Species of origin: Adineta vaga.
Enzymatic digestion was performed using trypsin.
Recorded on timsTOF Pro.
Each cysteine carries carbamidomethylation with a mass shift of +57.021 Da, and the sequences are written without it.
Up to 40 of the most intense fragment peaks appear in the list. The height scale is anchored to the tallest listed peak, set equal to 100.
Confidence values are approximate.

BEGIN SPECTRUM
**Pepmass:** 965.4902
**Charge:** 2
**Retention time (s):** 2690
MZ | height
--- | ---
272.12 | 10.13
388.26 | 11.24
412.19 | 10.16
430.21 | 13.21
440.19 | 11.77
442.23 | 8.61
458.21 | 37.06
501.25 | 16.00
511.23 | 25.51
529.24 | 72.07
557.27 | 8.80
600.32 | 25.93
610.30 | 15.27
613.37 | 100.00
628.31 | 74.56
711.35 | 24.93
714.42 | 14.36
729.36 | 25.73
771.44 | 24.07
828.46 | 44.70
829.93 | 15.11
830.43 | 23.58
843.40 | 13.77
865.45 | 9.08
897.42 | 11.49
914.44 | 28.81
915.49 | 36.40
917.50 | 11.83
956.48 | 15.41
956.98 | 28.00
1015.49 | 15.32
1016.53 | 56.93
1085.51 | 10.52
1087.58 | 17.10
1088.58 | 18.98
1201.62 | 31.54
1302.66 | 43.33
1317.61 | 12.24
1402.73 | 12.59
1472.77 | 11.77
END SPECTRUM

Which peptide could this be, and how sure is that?
EAAWAVTNATSGGTPQQIK
Match confidence: very high
Competing matches: none

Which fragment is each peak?
y(3) (388.26); y(5) (613.37); y(6) (714.42); y(7) (771.44); y(8) (828.46); y(9) (915.49); y(10) (1016.53); y(11) (1087.58); y(12) (1201.62); y(13) (1302.66); y(15) (1472.77); y(16)^2 (829.93); y(17)^2 (865.45); b(3) (272.12); b(4) (458.21); b(5) (529.24); b(6) (628.31); b(7) (729.36); b(8) (843.40); b(9) (914.44); b(10) (1015.49); b(14) (1317.61); b(4)-H2O (440.19); b(5)-H2O (511.23); b(6)-H2O (610.30); b(7)-H2O (711.35); b(9)-NH3 (897.42); a(4) (430.21); a(5) (501.25); a(6) (600.32); prec-H2O^2 (956.48); prec-NH3^2 (956.98); y(16)^2 M+1 (830.43); y(11) M+1 (1088.58)

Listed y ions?
y3, y5, y6, y7, y8, y9, y10, y11, y12, y13, y15, y16 and y17.